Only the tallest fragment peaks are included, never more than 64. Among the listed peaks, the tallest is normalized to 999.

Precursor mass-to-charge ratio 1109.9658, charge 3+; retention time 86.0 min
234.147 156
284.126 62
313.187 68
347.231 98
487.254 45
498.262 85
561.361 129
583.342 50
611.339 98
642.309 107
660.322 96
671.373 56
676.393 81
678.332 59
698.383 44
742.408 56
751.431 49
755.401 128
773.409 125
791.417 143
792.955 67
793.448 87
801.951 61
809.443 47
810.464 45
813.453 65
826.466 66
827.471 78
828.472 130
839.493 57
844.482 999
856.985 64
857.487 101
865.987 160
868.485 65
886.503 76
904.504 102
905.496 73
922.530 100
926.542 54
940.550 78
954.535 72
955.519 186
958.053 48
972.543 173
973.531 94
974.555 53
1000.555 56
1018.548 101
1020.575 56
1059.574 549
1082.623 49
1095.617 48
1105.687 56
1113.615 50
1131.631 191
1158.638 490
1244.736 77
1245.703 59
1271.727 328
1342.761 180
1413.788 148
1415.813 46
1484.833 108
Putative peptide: LSSTSTTLLNLLSGLTAGLAAAIVSQPADTLLSK, 99%
Modified residues: none | Elemental formula: C146H255N37O50 | Precursor error: +6.2 ppm | Cleavages seen: 17 of 33 | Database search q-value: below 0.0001 | Protein: Mitochondrial phosphate carrier protein (MIR1, P23641) | Location: 208-241 | Residues the ladder does not order: L1-T7, L12-L19, P27-A28, T30-L31, S33-K34
Marked peaks:
234.147 156 y2
284.126 62 internal-PAD
313.187 68 internal-AGLA
347.231 98 y3
487.254 45 ?
498.262 85 ?
561.361 129 y5
583.342 50 ?
611.339 98 internal-PADTLL
642.309 107 ?
660.322 96 b7-H2O
671.373 56 ?
676.393 81 y6
678.332 59 b7
698.383 44 ?
742.408 56 ?
751.431 49 ?
755.401 128 ?
773.409 125 b8-H2O
791.417 143 b8
792.955 67 ?
793.448 87 ?
801.951 61 ?
809.443 47 ?
810.464 45 ?
813.453 65 ?
826.466 66 y8-H2O
827.471 78 ?
828.472 130 ?
839.493 57 ?
844.482 999 y8
856.985 64 ?
857.487 101 ?
865.987 160 ?
868.485 65 ?
886.503 76 ?
904.504 102 b9
905.496 73 y19-NH3^2+
922.530 100 ?
926.542 54 ?
940.550 78 ?
954.535 72 y9-H2O
955.519 186 y9-NH3
958.053 48 ?
972.543 173 y9
973.531 94 ?
974.555 53 ?
1000.555 56 ?
1018.548 101 b10
1020.575 56 ?
1059.574 549 y10
1082.623 49 ?
1095.617 48 ?
1105.687 56 ?
1113.615 50 b11-H2O
1131.631 191 b11
1158.638 490 y11
1244.736 77 ?
1245.703 59 ?
1271.727 328 y12
1342.761 180 y13
1413.788 148 y14
1415.813 46 ?
1484.833 108 y15

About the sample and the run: Source species: Saccharomyces cerevisiae. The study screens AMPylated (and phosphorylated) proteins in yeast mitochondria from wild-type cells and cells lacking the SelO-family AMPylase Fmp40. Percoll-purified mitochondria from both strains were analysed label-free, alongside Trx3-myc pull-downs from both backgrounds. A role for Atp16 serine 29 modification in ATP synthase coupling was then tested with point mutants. Experimental condition: material: mitochondria; genotype: wild type; method: Orbitrap Exploris 480, DDA positive mode. Digested with trypsin. Fragmented by HCD.